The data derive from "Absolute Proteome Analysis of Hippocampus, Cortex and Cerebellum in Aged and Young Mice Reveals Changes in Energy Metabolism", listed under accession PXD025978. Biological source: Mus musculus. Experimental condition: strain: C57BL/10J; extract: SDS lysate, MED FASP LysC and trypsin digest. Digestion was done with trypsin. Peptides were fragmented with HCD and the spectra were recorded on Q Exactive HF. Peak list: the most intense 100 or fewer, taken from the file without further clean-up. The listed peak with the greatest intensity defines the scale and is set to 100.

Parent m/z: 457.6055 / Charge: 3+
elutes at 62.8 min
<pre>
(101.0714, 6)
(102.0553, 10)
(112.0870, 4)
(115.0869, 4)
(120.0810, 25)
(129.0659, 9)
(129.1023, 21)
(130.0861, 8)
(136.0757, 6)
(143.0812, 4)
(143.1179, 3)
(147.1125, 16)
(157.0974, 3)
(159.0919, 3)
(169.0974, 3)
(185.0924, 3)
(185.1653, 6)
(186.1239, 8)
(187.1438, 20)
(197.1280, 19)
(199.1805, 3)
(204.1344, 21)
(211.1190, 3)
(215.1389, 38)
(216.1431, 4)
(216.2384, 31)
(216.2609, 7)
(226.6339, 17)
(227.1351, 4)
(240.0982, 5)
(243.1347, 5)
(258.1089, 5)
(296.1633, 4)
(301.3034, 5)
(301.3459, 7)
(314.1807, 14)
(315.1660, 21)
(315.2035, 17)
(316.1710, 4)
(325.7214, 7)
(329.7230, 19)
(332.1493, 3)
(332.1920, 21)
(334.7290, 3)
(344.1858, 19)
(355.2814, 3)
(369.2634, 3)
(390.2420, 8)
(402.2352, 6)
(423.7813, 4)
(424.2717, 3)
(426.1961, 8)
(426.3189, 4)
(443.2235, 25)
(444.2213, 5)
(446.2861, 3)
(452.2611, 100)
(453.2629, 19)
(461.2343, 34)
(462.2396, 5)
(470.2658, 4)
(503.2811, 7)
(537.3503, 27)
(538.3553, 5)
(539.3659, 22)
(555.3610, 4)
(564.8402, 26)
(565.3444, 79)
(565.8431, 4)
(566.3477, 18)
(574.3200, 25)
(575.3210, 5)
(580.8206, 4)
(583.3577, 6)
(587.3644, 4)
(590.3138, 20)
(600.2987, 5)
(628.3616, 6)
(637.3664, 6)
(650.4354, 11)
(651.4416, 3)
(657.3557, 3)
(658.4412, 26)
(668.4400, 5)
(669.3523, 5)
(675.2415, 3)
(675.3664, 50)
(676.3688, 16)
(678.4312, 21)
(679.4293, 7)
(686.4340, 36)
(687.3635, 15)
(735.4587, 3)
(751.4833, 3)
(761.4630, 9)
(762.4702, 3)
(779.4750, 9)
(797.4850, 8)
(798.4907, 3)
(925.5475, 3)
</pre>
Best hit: EIARLITLEQGK
Est. probability: 99%
Competing matches: nothing close
Mods: none
Elemental formula: C60H107N17O19
Calculated monoisotopic mass: 1369.7929 Da
Source protein: Methylmalonate-semialdehyde/malonate-semialdehyde dehydrogenase [acylating], mitochondrial (Aldh6a1, Q9EQ20)
Residues: 118-129
Protein's organism: Mus musculus
Neutral mass: 1369.795 Da
Residues the ladder does not order: E1-I2, A3-R4
Annotation:
101.0714: imm(Q)
102.0553: a1
112.0870: imm(R-NH3)
129.1023: y1-H2O
130.0861: y1-NH3
147.1125: y1
186.1239: y2-H2O
204.1344: y2
215.1389: a2
216.1431: a2 13C
226.6339: b4-H2O++
227.1351: b4-H2O++ 13C
240.0982: internal EQ-H2O
243.1347: b2
258.1089: internal EQ
296.1633: b3-H2O
314.1807: y3-H2O
315.1660: y3-NH3
316.1710: y3-NH3 13C
332.1920: y3
390.2420: b7-H2O++
443.2235: y4-H2O
452.2611: b4-H2O
453.2629: b4-H2O 13C
461.2343: y4
462.2396: y4 13C
470.2658: b4
555.3610: a5
564.8402: y10++
565.3444: b5-H2O
566.3477: b5-H2O 13C
574.3200: y5
575.3210: y5 13C
583.3577: b5
657.3557: y6-H2O
675.3664: y6
676.3688: y6 13C
678.4312: b6-H2O
679.4293: b6-H2O 13C
779.4750: b7-H2O
797.4850: b7
798.4907: b7 13C
Looks chimeric with: VIRIGFPSTSPAK/3 at m/z 458.27, with y3 315.2035, b3 369.2634, y4 402.2352, y5 503.2811, b5 539.3659, y6 590.3138, b6 686.4340, y7 687.3635